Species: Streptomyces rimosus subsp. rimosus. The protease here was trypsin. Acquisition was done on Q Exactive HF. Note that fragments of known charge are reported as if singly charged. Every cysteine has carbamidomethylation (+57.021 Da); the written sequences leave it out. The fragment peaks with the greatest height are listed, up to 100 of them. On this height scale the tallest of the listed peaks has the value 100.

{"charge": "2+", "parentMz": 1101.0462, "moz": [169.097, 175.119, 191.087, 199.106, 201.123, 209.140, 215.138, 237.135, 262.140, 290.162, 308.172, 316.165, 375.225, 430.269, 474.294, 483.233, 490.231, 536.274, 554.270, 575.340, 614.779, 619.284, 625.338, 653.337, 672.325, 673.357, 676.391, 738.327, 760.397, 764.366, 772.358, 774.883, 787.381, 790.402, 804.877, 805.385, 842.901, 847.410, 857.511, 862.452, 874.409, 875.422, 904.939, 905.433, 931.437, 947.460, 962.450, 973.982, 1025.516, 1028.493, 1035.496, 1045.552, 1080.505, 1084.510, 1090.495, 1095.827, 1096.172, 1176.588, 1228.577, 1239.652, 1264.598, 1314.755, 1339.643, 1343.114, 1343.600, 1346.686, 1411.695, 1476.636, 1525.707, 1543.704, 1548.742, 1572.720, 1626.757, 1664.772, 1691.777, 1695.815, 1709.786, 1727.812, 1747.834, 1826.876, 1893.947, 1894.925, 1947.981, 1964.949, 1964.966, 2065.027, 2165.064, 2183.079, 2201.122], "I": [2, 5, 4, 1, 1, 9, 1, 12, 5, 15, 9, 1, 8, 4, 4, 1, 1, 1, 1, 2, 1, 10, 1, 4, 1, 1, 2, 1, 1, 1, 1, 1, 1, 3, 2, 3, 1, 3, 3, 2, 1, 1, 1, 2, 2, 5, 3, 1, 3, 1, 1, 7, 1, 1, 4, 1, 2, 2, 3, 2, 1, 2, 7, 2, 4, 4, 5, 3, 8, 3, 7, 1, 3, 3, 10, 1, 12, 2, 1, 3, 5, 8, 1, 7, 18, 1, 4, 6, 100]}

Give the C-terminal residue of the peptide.
Residue: lysine (K).

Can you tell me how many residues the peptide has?
20 residues.

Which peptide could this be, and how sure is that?
1) HVAPTFHGDTLYGETTVLDK (confident)

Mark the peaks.
y18 (1964.966), b3-H2O (290.162), b2 (237.135), b16-H2O (1709.786), a2 (209.140), b3 (308.172), y3 (375.225), b14 (1525.707), b12 (1339.643), y14 (1548.742), y2 (262.140), y13 (1411.695), y17 (1893.947), y17²⁺ (947.460), y4 (474.294), b6 (653.337), b9 (962.450), b7 (790.402), b15 (1626.757), b15-H2O²⁺ isotope (805.385), b17 (1826.876), y9 (1025.516), y8 (862.452), y6 (676.391), y5 (575.340), b15-H2O²⁺ (804.877), b11 (1176.588), b16 (1727.812), internal AP (169.097), b17-H2O²⁺ isotope (905.433), y11 (1239.652), y15 (1695.815), b17-H2O²⁺ (904.939), internal TL (215.138), y14²⁺ (774.883), internal TV (201.123), y18-H2O²⁺ (973.982), internal PTFH (483.233), internal PT (199.106)

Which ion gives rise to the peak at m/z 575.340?
Ion y5 is the peak at m/z 575.340: the last 5 residues (TVLDK), charge 1+.